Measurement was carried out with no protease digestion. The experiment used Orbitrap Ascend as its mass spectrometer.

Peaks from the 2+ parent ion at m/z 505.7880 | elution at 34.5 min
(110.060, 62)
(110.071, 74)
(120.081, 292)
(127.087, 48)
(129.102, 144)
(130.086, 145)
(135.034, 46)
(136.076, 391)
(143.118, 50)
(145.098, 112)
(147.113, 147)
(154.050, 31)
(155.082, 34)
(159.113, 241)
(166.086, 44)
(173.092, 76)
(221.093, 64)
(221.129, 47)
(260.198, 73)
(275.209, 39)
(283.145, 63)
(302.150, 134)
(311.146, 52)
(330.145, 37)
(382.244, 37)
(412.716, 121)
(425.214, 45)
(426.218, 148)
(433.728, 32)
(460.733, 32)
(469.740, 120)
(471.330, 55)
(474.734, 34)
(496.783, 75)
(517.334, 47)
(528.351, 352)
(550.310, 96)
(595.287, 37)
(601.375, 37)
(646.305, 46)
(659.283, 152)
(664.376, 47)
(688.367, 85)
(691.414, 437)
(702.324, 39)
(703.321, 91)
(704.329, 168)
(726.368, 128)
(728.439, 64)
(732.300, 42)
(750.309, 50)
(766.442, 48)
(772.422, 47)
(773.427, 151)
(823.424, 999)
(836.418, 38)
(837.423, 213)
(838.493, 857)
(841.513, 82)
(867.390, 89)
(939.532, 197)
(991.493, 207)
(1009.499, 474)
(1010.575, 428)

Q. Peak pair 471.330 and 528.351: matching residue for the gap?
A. The separation is 57.021, consistent with glycine (G) at residue mass 57.021.

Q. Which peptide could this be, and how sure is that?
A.
1) ATFYGPVKK - 0.99

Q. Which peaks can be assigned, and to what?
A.
y6+	691.414
precursor+	1010.575
immonium Y	136.076
y5+	528.351
immonium F	120.081
y8+	939.532
y1+	147.113
y1-NH3+	130.086
y1-H2O+	129.102
b3-H2O+	302.150
a2+	145.098
b2+	173.092
precursor-H2O++	496.783
y4+	471.330
y2+	275.209
internal GPVK	382.244
b2-H2O+	155.082

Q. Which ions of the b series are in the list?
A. b2.

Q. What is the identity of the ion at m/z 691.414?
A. m/z 691.414 represents y6+, namely the last 6 residues (YGPVKK), charge 1+.

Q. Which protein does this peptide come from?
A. Cullin-3 (CUL3, Q13618), residues 561 to 569.

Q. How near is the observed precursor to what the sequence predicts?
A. theoretical_mz=505.7871; error=+1.8 ppm.